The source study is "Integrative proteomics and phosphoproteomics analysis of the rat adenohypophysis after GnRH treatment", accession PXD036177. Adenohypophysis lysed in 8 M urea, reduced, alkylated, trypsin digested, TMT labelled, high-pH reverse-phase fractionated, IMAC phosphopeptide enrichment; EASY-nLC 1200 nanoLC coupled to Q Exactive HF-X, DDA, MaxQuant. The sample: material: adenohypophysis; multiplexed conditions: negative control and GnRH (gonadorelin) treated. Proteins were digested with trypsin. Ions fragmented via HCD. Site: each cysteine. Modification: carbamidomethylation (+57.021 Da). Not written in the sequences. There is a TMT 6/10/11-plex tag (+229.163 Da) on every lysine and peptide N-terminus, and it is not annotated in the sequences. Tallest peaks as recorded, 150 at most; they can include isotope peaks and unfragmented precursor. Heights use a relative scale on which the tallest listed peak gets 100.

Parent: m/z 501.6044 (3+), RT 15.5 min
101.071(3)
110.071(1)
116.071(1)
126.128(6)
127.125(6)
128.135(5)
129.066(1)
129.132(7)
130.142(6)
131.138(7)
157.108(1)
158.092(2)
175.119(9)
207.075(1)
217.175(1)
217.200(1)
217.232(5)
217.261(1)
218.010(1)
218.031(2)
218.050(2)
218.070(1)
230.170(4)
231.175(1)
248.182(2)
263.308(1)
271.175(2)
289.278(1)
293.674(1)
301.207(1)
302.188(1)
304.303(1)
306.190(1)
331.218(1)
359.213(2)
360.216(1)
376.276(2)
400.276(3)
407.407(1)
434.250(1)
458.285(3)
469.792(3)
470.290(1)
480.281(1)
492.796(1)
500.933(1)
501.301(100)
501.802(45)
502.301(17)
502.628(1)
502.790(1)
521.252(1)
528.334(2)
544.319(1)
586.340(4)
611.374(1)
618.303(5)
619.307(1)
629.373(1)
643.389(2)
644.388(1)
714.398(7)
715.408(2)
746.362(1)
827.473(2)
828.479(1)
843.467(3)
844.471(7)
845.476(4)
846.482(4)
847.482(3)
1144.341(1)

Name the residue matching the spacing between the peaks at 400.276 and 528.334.
The step is 128.058; glutamine (Q) has residue mass 128.059 and matches it.

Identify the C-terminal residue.
It is arginine (R).

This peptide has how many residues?
Length: 11 residues.

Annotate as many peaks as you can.
175.119 -> y1, 521.252 -> y4, 618.303 -> y5, 746.362 -> y6, 301.207 -> b1, 400.276 -> b2, 528.334 -> b3, 157.108 -> y1-H2O, 158.092 -> y1-NH3, 611.374 -> b4-H2O, 101.071 -> imm(Q), 230.170 -> tag ion, 126.128 -> reporter ion, 127.125 -> reporter ion, 128.135 -> reporter ion, 129.132 -> reporter ion, 130.142 -> reporter ion, 131.138 -> reporter ion, 231.175 -> tag ion isotope, 619.307 -> y5 isotope

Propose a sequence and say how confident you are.
AVQTQQPCSVR (0.99)

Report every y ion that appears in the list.
y1, y4, y5 and y6.